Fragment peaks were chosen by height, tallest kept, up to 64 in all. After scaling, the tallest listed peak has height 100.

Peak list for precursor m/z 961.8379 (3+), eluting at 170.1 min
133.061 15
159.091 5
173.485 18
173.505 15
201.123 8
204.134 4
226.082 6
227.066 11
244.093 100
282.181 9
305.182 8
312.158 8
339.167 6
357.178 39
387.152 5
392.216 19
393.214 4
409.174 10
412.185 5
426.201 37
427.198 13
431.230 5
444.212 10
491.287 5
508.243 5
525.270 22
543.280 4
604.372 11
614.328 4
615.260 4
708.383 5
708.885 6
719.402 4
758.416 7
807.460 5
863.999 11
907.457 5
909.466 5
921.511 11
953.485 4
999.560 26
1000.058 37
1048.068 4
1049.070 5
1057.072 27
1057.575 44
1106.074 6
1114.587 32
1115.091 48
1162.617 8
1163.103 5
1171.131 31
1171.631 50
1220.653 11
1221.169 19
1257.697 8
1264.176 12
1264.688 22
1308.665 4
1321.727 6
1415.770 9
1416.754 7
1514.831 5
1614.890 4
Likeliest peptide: DQLSVLDN[Deamidated]GVDIVVGTPGRLDDLVSTGK
Reliability: very strong
Lower-ranked matches: none in contention
Elemental formula: C123H207N33O46; Calculated mass: 2882.4873 Da; Precursor error: +1.6 ppm; Matched intensity: 79%; Protein: ATP-dependent RNA helicase DDX1 (Ddx1, Q91VR5); Taxon: Mus musculus; Observed mass: 2882.492 Da; Residues whose order the peaks leave open: D1-Q2, G9-V10, G15-T16, P17-D21, G27-K28
Peak identities:
204.13 → y2
305.18 → y3
392.22 → y4
491.29 → y5
604.37 → y6
719.40 → y7
1257.70 → y12
1415.77 → y14
708.38 → y14++
1514.83 → y15
807.46 → y16++
864.00 → y17++
921.51 → y18++
999.56 → y20++
1057.07 → y21++
1114.59 → y22++
1171.13 → y23++
1220.65 → y24++
1264.18 → y25++
244.09 → b2
357.18 → b3
444.21 → b4
543.28 → b5
1048.07 → y21-H2O++
1106.07 → y22-NH3++
1162.62 → y23-NH3++
226.08 → b2-H2O
227.07 → b2-NH3
339.17 → b3-H2O
426.20 → b4-H2O
525.27 → b5-H2O
201.12 → int LS
387.15 → int DN[Deamidated]GV
708.89 → y14++ 13C
1000.06 → y20++ 13C
1057.58 → y21++ 13C
1115.09 → y22++ 13C
1171.63 → y23++ 13C
1264.69 → y25++ 13C

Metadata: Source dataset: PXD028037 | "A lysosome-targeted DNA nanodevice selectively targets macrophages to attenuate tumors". The specimen is from Mus musculus. Protease for the digest: trypsin. Which instrument and fragmentation? Orbitrap Fusion Lumos and HCD.